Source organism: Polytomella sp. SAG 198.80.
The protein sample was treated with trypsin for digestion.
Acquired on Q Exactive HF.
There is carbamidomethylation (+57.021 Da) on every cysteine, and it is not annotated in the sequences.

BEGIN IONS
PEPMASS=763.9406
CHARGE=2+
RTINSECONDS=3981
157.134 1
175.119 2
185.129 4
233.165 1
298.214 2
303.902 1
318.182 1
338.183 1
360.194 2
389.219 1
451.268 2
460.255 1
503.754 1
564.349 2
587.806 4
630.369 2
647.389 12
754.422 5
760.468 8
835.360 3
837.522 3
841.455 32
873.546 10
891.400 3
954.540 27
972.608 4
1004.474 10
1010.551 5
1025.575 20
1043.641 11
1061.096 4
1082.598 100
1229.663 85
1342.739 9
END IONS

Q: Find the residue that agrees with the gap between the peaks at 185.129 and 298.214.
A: The gap equals 113.085 and corresponds to leucine or isoleucine (L/I), which has a residue mass of 113.084.

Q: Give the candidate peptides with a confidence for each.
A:
1) IALFGALSW(+3.99)ILYR (confidence 90%)

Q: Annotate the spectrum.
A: 157.134 (a2); 175.119 (y1); 185.129 (b2); 298.214 (b3); 318.182 (int. LFG); 338.183 (y2); 389.219 (int. ALFG); 451.268 (y3); 564.349 (y4); 754.422 (y5); 841.455 (y6); 954.540 (y7); 1025.575 (y8); 1082.598 (y9); 1229.663 (y10); 1342.739 (y11)

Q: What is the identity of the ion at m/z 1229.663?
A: m/z 1229.663, ion y10, the last 10 residues (FGALSWILYR), charge 1+.

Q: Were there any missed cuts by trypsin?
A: None present.

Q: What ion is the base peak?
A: m/z 1082.598: y9, the last 9 residues (GALSWILYR), charge 1+.